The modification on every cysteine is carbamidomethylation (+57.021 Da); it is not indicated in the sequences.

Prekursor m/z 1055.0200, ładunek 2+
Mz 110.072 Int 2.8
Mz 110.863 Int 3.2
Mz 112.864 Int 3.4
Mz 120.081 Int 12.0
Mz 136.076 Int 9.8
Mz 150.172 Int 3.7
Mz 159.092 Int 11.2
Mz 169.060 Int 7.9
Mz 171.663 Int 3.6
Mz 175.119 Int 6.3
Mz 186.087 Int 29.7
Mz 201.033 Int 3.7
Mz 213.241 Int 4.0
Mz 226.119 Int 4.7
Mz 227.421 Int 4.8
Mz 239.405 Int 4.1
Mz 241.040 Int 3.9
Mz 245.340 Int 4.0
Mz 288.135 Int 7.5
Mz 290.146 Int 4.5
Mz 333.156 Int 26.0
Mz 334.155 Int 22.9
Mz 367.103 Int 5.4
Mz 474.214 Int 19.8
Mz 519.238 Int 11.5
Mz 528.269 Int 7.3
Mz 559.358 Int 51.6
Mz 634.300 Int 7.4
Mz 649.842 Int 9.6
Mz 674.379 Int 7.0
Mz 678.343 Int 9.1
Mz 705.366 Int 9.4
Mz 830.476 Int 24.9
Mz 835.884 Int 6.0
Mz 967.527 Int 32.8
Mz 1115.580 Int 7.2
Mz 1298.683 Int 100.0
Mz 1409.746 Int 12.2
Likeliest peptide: ANFWYQPSFHGVDLSALR via the M+1 peak [90%]
Molecular formula: C99H138N26O26
Intensity explained: 75%
Bonds covered: 9 of 17
From protein: Histone-arginine methyltransferase CARM1 (CARM1, Q86X55)
Precursor neutral mass: 2108.025 Da (M+1 peak)
Order taken from the database: A1-N2, Y5-Q6, P7-F9, G11-V12, L14-L17
Fragment matches: 110.072 = immonium H | 120.081 = immonium F | 136.076 = immonium Y | 159.092 = immonium W | 169.060 = b(2)-NH3 | 175.119 = y(1) | 186.087 = b(2) | 226.119 = int. QP | 333.156 = b(3) | 334.155 = int. FW | 519.238 = b(4) | 559.358 = y(5) | 649.842 = y(12)++ | 674.379 = y(6) | 705.366 = y(13)-NH3++ | 830.476 = y(8) | 967.527 = y(9) | 1298.683 = y(12)

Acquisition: Source organism: Homo sapiens. The protease used was trypsin. Fragmentation type: HCD.